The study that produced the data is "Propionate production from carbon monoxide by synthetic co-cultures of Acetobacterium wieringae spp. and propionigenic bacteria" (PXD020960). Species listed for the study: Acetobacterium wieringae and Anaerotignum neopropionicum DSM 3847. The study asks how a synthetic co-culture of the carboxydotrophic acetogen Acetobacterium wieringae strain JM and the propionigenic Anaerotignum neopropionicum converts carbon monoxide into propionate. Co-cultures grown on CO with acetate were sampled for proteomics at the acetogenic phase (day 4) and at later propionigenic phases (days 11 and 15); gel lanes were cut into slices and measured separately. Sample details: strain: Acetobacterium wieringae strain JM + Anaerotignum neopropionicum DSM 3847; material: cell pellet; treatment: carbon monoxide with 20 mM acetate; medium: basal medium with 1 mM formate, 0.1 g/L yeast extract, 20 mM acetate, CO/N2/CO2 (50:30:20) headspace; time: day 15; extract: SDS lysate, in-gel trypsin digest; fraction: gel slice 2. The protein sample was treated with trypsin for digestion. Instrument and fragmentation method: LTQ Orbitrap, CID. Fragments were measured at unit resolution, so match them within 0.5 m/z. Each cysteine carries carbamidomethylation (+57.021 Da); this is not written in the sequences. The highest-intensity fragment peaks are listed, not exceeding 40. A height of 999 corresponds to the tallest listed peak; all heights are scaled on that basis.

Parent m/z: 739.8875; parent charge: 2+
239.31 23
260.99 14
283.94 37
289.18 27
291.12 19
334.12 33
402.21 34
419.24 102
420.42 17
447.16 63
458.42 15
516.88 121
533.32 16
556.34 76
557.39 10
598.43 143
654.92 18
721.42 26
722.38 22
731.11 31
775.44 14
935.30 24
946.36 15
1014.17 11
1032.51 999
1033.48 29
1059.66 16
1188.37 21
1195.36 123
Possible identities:
1. LGLYPCELLEGSK, 99%
Calculated monoisotopic mass: 1477.7487 Da
Protein's organism: Acetobacterium wieringae
Order not fixed by the main ion series: L1-L3, C6-L8, L9-E10, G11-K13
Interpreted peaks:
| m/z | ion |
|---|---|
| 1032.51 | y9 |
| 598.43 | y10++ |
| 1195.36 | y10 |
| 516.88 | y9++ |
| 419.24 | a4 |
| 447.16 | b4 |
| 283.94 | b3 |
| 402.21 | y4-H2O |
| 1033.48 | y9 M+1 |
| 935.30 | y8 |
| 1188.37 | b10 |
| 291.12 | y3 |
| 946.36 | b8 |